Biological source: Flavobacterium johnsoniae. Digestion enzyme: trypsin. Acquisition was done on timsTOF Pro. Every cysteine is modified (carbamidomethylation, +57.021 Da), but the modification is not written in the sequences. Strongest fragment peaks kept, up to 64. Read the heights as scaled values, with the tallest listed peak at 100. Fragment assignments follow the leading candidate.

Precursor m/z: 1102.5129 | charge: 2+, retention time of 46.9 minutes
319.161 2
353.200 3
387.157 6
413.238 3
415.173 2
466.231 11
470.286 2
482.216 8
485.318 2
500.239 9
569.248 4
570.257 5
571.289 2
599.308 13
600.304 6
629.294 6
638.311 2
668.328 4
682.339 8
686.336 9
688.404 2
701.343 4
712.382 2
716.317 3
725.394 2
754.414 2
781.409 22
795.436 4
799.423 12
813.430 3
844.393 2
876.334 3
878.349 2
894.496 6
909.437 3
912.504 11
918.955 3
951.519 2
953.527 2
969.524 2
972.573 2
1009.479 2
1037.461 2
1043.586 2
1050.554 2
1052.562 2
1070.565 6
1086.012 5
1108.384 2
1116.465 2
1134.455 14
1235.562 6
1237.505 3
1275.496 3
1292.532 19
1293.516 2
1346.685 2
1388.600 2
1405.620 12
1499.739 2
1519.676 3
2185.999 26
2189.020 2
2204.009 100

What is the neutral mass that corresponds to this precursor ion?
2203.011 Da, the result of (m/z minus 1.00728) times 2.

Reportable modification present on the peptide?
No reportable modification.

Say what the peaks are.
319.161 [y3], 387.157 [b4], 413.238 [internal-EAIV], 466.231 [y4], 482.216 [b5-H2O], 500.239 [b5], 599.308 [b6], 629.294 [y5], 668.328 [b7-H2O], 686.336 [b7], 716.317 [y6], 781.409 [b8-H2O], 799.423 [b8], 844.393 [y16-NH3(2+)], 894.496 [b9-H2O], 909.437 [y17(2+)], 912.504 [b9], 951.519 [b10-H2O], 969.524 [b10], 1009.479 [y19(2+)], 1052.562 [b11-H2O], 1070.565 [b11], 1134.455 [y10], 1275.496 [y12-NH3], 1292.532 [y12], 1388.600 [y13-NH3], 1405.620 [y13], 2204.009 [precursor]

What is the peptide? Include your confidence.
GEEAIVSILGTGSNCSYFDGK
Confidence in the match: high
Next best: none close

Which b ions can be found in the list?
b4, b5, b6, b7, b8, b9, b10 and b11.

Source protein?
BadF-type ATPase (SAMN05444388_10259, A0A1M6XRI9), residues 108 to 128 (shared; other genes: 1).

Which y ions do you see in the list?
y3, y4, y5, y6, y10, y12, y13, y17 and y19.

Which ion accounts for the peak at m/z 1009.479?
mz=1009.479; ion=y19(2+); description=the last 19 residues (EAIVSILGTGSNCSYFDGK), charge 2+